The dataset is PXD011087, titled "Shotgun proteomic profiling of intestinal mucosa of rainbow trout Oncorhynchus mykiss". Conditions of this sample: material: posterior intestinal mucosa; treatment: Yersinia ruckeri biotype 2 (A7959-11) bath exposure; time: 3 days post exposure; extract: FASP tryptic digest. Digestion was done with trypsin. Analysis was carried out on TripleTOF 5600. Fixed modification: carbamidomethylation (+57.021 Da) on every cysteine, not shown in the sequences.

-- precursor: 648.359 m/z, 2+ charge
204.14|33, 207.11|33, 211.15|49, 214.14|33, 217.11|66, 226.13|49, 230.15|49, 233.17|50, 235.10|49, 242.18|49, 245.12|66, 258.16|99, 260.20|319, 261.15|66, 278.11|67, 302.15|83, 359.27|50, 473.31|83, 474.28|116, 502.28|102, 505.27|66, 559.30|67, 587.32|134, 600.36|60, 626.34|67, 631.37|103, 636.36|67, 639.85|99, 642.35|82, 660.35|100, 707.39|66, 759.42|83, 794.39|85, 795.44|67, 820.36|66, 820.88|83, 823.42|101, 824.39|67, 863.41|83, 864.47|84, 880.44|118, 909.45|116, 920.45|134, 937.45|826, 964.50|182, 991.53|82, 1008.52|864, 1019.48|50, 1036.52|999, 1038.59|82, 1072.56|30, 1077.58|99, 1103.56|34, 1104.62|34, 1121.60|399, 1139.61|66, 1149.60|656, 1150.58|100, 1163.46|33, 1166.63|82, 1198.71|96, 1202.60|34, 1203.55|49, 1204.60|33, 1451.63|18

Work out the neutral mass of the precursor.
The neutral mass is 1294.703 Da, from (m/z − 1.00728) × 2.

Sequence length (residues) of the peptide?
12 residues.

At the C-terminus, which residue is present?
K = lysine.

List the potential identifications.
* RTPFGTYGGVLK (0.99)

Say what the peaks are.
260.20 y(2); 359.27 y(3); 473.31 y(5); 636.36 y(6); 1139.61 y(11); 502.28 b(4); 559.30 b(5); 660.35 b(6); 823.42 b(7); 880.44 b(8); 937.45 b(9); 1036.52 b(10); 1149.60 b(11); 1121.60 y(11)-H2O; 642.35 b(6)-H2O; 863.41 b(8)-NH3; 1019.48 b(10)-NH3; 1008.52 a(10); 639.85 p-NH3++; 278.11 internal-YGG

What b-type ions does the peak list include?
b4, b5, b6, b7, b8, b9, b10 and b11.